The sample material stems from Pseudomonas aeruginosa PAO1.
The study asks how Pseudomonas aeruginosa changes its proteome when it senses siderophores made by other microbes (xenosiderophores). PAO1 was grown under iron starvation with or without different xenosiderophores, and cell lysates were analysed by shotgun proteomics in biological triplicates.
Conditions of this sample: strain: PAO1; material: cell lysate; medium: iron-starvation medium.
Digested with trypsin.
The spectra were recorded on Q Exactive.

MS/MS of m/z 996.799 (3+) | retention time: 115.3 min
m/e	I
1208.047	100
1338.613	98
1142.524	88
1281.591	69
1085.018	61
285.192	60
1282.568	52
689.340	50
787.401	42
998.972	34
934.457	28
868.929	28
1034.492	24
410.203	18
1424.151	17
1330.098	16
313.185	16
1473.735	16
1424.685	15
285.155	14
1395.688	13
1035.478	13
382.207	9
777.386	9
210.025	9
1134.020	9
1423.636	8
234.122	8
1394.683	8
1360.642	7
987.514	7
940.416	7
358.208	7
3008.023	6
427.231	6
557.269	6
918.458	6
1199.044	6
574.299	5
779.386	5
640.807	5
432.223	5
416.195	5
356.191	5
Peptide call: AAGINFMDTAEMYPVPPRAETYASTER, probability 99%
Modified residues: none; Chemical formula: C130H198N34O43S2; Matched intensity: 79%; Backbone bonds with an ion: 13 of 26; Order taken from the database: G3-I4, P14-V15, P17-R27
Matched peaks: GIN internal 285.155, a4 285.192, b4 313.185, AGIN internal 356.191, b5-NH3 410.203, b5 427.231, GINF internal 432.223, b6-NH3 557.269, b6 574.299, y11++ 640.807, y12++ 689.340, y14++ 787.401, y15++ 868.929, y16++ 934.457, y17++ 998.972, y18++ 1034.492, y19++ 1085.018, y20-NH3++ 1134.020, y20++ 1142.524, y21-H2O++ 1199.044, y21++ 1208.047, y22++ 1281.591, y23-NH3++ 1330.098, y23++ 1338.613, y12-NH3 1360.642, y25++ 1423.636